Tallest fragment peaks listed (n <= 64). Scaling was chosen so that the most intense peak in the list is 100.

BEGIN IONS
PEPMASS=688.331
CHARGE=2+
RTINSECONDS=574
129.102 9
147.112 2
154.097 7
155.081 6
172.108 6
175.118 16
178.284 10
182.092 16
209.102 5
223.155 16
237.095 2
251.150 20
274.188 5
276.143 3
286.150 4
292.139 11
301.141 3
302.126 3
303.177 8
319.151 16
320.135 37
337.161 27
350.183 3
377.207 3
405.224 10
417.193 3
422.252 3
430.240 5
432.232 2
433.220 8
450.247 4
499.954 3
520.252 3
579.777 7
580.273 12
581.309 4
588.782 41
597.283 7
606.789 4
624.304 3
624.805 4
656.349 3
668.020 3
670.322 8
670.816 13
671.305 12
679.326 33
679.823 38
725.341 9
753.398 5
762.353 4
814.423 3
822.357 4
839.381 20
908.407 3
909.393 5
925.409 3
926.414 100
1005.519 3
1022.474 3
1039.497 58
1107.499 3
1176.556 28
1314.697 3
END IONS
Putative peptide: QAHLSNQYMQR, 0.99
Mods: none
Molecular formula: C57H90N20O18S
Monoisotopic mass: 1374.6463 Da
Share of listed intensity explained: 79%
Backbone bonds with an ion: 9 of 10
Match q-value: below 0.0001
From protein: Polyadenylate-binding protein (Pabpc6, Q9D4E6)
Residues: 385-395
Taxon: Mus musculus
Identified fragments:
175.118 → y1 +R
303.177 → y2 +Q
597.283 → y4 +YM
725.341 → y5 +Q
839.381 → y6 +N
926.414 → y7 +S
1039.497 → y8 +L
520.252 → y8 2+
1176.556 → y9 +H
588.782 → y9 2+
624.304 → y10 2+ +A
337.161 → b3 +QAH
450.247 → b4 +L
286.150 → y2-NH3
417.193 → y3-NH3
822.357 → y6-NH3
908.407 → y7-H2O
909.393 → y7-NH3
1022.474 → y8-NH3
579.777 → y9-H2O 2+
580.273 → y9-NH3 2+
182.092 → b2-H2O
319.151 → b3-H2O
320.135 → b3-NH3
432.232 → b4-H2O
433.220 → b4-NH3
762.353 → b7-NH3
925.409 → b8-NH3
172.108 → a2
422.252 → a4
679.326 → precursor-H2O 2+
679.823 → precursor-NH3 2+
209.102 → internal AH
223.155 → internal HL-CO
251.150 → internal HL
624.805 → y10 2+ iso1

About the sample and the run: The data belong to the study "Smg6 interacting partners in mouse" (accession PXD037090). Taxon: Mus musculus. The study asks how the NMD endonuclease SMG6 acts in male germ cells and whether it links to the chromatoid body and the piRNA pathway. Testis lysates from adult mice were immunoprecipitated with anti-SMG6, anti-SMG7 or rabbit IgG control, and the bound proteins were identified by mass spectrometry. Sample details: material: chromatoid body from testis; genotype: Smg6 germ-cell conditional knockout (Ngn3-Cre); extract: DDX4 immunoprecipitation (chromatoid body isolation). Digestion of the proteins employed trypsin. Which instrument and fragmentation? LTQ Orbitrap Elite and HCD.